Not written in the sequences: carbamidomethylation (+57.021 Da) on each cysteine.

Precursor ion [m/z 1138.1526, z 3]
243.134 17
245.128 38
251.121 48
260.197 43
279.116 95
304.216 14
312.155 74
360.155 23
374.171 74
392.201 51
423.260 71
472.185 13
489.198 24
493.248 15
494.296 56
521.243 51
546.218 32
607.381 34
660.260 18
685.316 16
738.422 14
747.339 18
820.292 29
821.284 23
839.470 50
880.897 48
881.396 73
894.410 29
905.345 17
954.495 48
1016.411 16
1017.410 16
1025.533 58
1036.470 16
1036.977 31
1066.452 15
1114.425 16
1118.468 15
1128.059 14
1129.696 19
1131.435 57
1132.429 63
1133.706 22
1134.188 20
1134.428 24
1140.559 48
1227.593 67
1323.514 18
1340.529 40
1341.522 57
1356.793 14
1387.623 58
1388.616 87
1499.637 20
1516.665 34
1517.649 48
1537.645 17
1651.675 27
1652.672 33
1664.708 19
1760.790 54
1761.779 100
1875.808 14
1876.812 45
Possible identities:
  MFIEPEFGDN(deam)CPVDPFECSDADTMLAYLK 65%
  MFIEPEFGDNCPVDPFECSDADTMLAYLK via the M+1 peak 20%
Species: Synechocystis sp.; Precursor neutral mass: 3411.436 Da
Assignments (top candidate):
243.134 17 int(IE)
245.128 38 int(PF)
251.121 48 a2
260.197 43 y2
279.116 95 b2
304.216 14 none
312.155 74 int(PVD)
360.155 23 int(DPF)
374.171 74 int(PEF)
392.201 51 b3
423.260 71 y3
472.185 13 int(N(deam)CPV)
489.198 24 int(DPFE)
493.248 15 a4
494.296 56 y4
521.243 51 b4
546.218 32 int(PEFGD)
607.381 34 y5
660.260 18 none
685.316 16 y12-H2O++
738.422 14 y6
747.339 18 b6
820.292 29 none
821.284 23 none
839.470 50 y7
880.897 48 y15++
881.396 73 y15++ M+1
894.410 29 b7
905.345 17 none
954.495 48 y8
1016.411 16 none
1017.410 16 none
1025.533 58 y9
1036.470 16 y18++
1036.977 31 y18++ M+1
1066.452 15 b9
1114.425 16 none
1118.468 15 none
1128.059 14 none
1129.696 19 none
1131.435 57 none
1132.429 63 none
1133.706 22 none
1134.188 20 none
1134.428 24 none
1140.559 48 y10
1227.593 67 y11
1323.514 18 b11-H2O
1340.529 40 none
1341.522 57 b11
1356.793 14 none
1387.623 58 y12
1388.616 87 y12 M+1
1499.637 20 y13-NH3
1516.665 34 y13
1517.649 48 none
1537.645 17 b13
1651.675 27 none
1652.672 33 b14
1664.708 19 none
1760.790 54 y15
1761.779 100 y15 M+1
1875.808 14 y16
1876.812 45 none

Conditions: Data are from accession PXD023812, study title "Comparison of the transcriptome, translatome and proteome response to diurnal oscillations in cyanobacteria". The sample under study is from Synechocystis sp. PCC 6803 substr. GT-I. Experimental condition: strain: PCC 6803 substrain GT-I; material: cells; medium: BG-11; setting: turbidostat photobioreactor, artificial day-night light regime, 7% CO2. Peptides were generated by digestion with trypsin. Instrument: Q Exactive HF (fragmentation by HCD).